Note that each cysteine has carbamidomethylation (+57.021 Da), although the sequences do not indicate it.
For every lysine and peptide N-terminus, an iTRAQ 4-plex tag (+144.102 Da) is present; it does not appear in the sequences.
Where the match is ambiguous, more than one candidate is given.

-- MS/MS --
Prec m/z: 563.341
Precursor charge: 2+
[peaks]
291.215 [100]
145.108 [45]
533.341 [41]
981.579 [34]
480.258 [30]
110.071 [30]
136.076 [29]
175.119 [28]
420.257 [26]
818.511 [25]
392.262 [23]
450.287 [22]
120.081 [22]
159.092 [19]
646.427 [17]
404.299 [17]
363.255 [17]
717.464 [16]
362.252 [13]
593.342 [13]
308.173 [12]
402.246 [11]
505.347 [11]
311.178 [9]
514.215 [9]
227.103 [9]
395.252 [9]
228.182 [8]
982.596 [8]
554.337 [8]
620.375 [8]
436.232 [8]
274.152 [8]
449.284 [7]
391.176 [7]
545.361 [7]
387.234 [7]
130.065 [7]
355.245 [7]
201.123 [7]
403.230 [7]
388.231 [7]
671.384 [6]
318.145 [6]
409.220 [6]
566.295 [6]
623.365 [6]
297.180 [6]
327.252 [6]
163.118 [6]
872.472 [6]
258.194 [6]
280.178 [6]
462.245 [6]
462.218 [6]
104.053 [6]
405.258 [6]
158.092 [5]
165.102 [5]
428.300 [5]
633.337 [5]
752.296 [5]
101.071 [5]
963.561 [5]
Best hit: YTAILEK
Confidence: 99%
Molecular formula: C47[13C]6H88N10[15N]2O14; Backbone bonds with an ion: 6 of 6; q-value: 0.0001; Source protein: Cilia- and flagella-associated protein 206 (Cfap206, Q6PE87); Order not fixed by the main ion series: none
Peak annotations: 291.215 = y1 | 145.108 = tag ion | 533.341 = y3 | 480.258 = b3 | 136.076 = Imm-Y | 420.257 = y2 | 818.511 = y6 | 646.427 = y4 | 717.464 = y5 | 593.342 = b4 | 308.173 = b1 | 402.246 = y2-18 | 554.337 = prec-18(2+) | 403.230 = y2-17 | 409.220 = b2 | 280.178 = a1 | 462.245 = b3-18

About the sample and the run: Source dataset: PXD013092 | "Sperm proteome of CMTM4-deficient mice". Material from Mus musculus was analysed. Sample conditions: material: sperm; itraq mix: Cmtm4 knockout and wild type. Protease: trypsin. The data come from Q Exactive.